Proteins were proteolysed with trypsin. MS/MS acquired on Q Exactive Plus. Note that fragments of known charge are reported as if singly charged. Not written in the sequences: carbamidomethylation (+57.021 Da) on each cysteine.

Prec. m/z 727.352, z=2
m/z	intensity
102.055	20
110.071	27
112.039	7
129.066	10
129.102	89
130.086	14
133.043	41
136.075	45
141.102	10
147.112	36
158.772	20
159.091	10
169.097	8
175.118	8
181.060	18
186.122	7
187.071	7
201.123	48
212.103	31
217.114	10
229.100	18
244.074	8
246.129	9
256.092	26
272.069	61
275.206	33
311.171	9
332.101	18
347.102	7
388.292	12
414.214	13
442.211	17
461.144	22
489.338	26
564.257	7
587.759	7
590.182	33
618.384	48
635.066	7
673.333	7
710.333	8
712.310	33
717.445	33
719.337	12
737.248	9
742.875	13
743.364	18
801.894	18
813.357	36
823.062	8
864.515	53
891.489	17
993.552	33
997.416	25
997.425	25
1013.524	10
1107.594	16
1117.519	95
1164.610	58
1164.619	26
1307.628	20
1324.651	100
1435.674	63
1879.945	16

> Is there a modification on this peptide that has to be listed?
Yes, specifically acetylation on the N-terminus.

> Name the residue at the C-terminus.
Lysine, K.

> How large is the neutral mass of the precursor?
Result 1452.689 Da; calc: (m/z − 1.00728) × 2.

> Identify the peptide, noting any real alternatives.
[+42.0106]-SCGNEFVETLKK, very strong

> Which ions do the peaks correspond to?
[(102.055, "a1"), (129.102, "y1-H2O"), (130.086, "y1-NH3"), (133.043, "immonium C(cam)"), (147.112, "y1"), (272.069, "b2-H2O"), (275.206, "y2"), (332.101, "int. CGN"), (347.102, "b3"), (388.292, "y3"), (461.144, "b4"), (489.338, "y4"), (590.182, "b5"), (618.384, "y5"), (717.445, "y6"), (737.248, "b6"), (864.515, "y7"), (993.552, "y8"), (1107.594, "y9"), (1164.619, "y10"), (1307.628, "y11-NH3"), (1324.651, "y11")]

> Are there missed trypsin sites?
Missed sites: 1, after K11.

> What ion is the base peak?
What appears at m/z 1324.651 is y11, namely the last 11 residues (CGNEFVETLKK), charge 1+.